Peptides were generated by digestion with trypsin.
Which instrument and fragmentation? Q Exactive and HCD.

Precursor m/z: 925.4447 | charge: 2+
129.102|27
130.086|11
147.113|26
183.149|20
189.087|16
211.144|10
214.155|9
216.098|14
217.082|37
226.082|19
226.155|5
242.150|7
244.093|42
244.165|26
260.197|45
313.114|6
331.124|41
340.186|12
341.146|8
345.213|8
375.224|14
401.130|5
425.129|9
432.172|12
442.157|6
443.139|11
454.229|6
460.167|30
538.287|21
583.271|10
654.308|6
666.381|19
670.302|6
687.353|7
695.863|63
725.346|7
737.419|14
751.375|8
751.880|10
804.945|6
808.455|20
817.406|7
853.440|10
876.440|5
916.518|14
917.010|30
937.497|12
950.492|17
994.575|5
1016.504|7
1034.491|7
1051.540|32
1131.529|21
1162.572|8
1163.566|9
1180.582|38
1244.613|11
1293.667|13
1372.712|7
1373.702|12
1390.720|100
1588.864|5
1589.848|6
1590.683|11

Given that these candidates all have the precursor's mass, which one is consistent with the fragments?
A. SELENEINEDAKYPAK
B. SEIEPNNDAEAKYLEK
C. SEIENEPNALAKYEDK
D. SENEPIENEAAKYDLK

D, which is SENEPIENEAAKYDLK.

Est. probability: 0.99
Peak labels: 129.102 y1-H2O | 130.086 y1-NH3 | 147.113 y1 | 183.149 internal PI-CO | 189.087 a2 | 211.144 internal PI | 216.098 internal EN-CO | 217.082 b2 | 226.082 internal EN-H2O | 244.093 internal EN | 260.197 y2 | 313.114 b3-H2O | 331.124 b3 | 340.186 internal EPI | 341.146 internal NEP | 375.224 y3 | 432.172 a4 | 442.157 b4-H2O | 443.139 b4-NH3 | 454.229 internal NEPI | 460.167 b4 | 538.287 y4 | 583.271 internal PIENE | 654.308 internal PIENEA | 666.381 y5 | 670.302 b6 | 687.353 y12-NH3^2+ | 695.863 y12^2+ | 737.419 y6 | 751.375 y13-H2O^2+ | 751.880 y13-H2O^2+ M+1 | 808.455 y7 | 817.406 y14^2+ | 937.497 y8 | 1051.540 y9 | 1162.572 y10-H2O | 1163.566 y10-NH3 | 1180.582 y10 | 1293.667 y11 | 1372.712 y12-H2O | 1373.702 y12-NH3 | 1390.720 y12 | 1590.683 b14